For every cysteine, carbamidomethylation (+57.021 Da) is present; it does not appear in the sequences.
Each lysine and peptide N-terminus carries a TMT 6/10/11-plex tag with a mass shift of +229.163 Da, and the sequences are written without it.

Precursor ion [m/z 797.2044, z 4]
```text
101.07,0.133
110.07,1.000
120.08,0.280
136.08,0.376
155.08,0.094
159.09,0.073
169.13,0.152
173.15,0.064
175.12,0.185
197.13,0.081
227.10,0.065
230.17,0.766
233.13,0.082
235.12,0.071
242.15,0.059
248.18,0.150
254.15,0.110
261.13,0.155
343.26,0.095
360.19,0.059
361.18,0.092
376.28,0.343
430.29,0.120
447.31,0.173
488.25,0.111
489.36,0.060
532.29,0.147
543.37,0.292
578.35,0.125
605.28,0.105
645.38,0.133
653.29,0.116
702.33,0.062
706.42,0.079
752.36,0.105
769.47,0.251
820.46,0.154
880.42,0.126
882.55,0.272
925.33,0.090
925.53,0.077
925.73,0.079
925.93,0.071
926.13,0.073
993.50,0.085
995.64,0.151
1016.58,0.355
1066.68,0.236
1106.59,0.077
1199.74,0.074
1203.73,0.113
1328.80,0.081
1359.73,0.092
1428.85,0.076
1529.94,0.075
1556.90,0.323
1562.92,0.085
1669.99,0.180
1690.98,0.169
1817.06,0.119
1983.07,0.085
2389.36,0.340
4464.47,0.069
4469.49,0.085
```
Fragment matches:
mz,ion
376.28,y1
447.31,y2
578.35,y3
706.42,y4
820.46,y5
1016.58,y7
1983.07,y15
343.26,b1
430.29,b2
543.37,b3
769.47,b5
882.55,b6
995.64,b7
1066.68,b8
1203.73,b9
1562.92,b12
1690.98,b13
169.13,PV-CO internal
197.13,PV internal
227.10,PE internal
233.13,PY-CO internal
235.12,HP internal
242.15,QI internal
261.13,PY internal
360.19,PYV internal
488.25,PYVQ internal
101.07,imm Q
110.07,imm H
136.08,imm Y
230.17,whole tag
Match: ISIPELLAHPYVQIQTHPVNQMAK
Chance of being right: 99%
Mods: only the fixed ones
Calculated monoisotopic mass: 3184.7837 Da
Explained intensity: 61%
Bonds covered: 16 of 23
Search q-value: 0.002
Source protein: Dual specificity protein kinase TTK (TTK, P33981)
Organism: Homo sapiens

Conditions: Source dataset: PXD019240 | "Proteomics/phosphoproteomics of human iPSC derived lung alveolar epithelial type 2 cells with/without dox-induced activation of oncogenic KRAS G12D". Sample source (organism): Homo sapiens. enzyme=trypsin. The instrument in this experiment was Q Exactive HF-X. The software merged each recognised isotope cluster into one peak at charge 1.